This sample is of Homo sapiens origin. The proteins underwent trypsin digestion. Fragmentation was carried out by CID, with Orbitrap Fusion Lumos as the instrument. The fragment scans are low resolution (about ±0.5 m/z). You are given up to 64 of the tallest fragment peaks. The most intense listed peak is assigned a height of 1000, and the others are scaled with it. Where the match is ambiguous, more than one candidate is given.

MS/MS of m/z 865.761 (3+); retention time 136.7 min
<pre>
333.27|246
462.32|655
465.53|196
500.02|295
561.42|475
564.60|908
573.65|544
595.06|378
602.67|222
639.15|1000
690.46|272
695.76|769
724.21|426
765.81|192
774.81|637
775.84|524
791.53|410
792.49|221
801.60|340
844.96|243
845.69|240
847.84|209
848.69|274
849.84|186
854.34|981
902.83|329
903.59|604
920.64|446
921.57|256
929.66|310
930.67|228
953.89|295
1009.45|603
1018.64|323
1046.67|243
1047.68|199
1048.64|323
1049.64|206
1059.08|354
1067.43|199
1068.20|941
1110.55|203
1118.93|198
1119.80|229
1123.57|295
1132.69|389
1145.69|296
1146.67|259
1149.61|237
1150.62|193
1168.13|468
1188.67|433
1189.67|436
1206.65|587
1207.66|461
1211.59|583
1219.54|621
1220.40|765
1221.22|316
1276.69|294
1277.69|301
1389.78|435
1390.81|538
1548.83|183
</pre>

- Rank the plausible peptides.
  (tmt)-IEDTIQSEMLGTQETEVEASR [very high]

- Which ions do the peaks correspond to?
  695.76 b10++, 462.32 y4, 774.81 b12++, 1206.65 y11, 561.42 y5, 1207.66 y11 iso1, 920.64 y8, 1389.78 b10, 724.21 b11++, 791.53 y7, 801.60 b5, 1048.64 y9, 929.66 b6, 1145.69 b8, 953.89 b15++, 1276.69 b9, 690.46 y6, 1146.67 b8 iso1, 921.57 y8 iso1, 333.27 y3, 1149.61 y10, 930.67 b6 iso1, 792.49 y7 iso1, 1049.64 y9 iso1, 1067.43 b17++, 465.53 b6++, 1150.62 y10 iso1

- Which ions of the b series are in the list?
  b5, b6, b8, b9, b10, b11, b12, b15 and b17.

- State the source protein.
  EH domain-binding protein 1-like protein 1 (EHBP1L1, Q8N3D4), residues 690 to 710.

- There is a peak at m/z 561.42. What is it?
  The peak at m/z 561.42 comes from y5, that is, the last 5 residues (VEASR), charge 1+.

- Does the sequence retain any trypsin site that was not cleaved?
  Missed sites: 0.